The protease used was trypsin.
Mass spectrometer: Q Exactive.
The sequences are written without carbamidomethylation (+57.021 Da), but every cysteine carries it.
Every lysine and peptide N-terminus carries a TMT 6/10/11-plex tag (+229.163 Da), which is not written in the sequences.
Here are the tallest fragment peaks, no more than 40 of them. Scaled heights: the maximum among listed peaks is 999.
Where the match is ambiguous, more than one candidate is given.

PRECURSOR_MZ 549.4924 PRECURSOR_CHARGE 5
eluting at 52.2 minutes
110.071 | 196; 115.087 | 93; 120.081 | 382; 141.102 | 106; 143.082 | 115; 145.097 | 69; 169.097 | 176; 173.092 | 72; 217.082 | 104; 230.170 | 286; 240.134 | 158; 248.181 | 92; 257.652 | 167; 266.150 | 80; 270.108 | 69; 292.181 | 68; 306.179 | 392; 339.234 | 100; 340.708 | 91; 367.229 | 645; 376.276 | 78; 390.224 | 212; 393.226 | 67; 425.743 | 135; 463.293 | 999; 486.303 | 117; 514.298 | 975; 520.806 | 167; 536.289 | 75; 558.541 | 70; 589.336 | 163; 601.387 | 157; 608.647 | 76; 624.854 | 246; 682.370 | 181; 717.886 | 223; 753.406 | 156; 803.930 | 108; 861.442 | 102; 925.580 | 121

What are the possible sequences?
HFPPAAATDTAADAHDPARPGAK
Confidence: 0.99

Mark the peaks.
463.293 [y7(2+)], 514.298 [b2], 367.229 [b1], 306.179 [b3(2+)], 120.081 [F immonium], 230.170 [whole tag], 624.854 [y10(2+)], 717.886 [y12(2+)], 390.224 [b5(2+)], 110.071 [H immonium], 682.370 [y11(2+)], 169.097 [int(PA)], 257.652 [b2(2+)], 520.806 [y8(2+)], 589.336 [y9(2+)], 240.134 [int(PAA)], 601.387 [y4], 753.406 [y13(2+)], 425.743 [b6(2+)], 925.580 [y7], 486.303 [a2], 143.082 [int(AA)], 803.930 [y14(2+)], 141.102 [int(PA-28)], 217.082 [int(TD)], 861.442 [y15(2+)], 339.234 [a1], 115.087 [int(AA-28)], 266.150 [int(PPA)], 376.276 [y1], 536.289 [y14(3+)], 173.092 [int(AT)], 145.097 [int(AT-28)], 393.226 [y9(3+)]

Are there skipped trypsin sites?
No missed sites.

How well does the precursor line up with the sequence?
The calculated m/z equals 549.4921; accordingly, the error equals +0.5 ppm.

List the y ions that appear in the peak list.
y1, y4, y7, y8, y9, y10, y11, y12, y13, y14 and y15.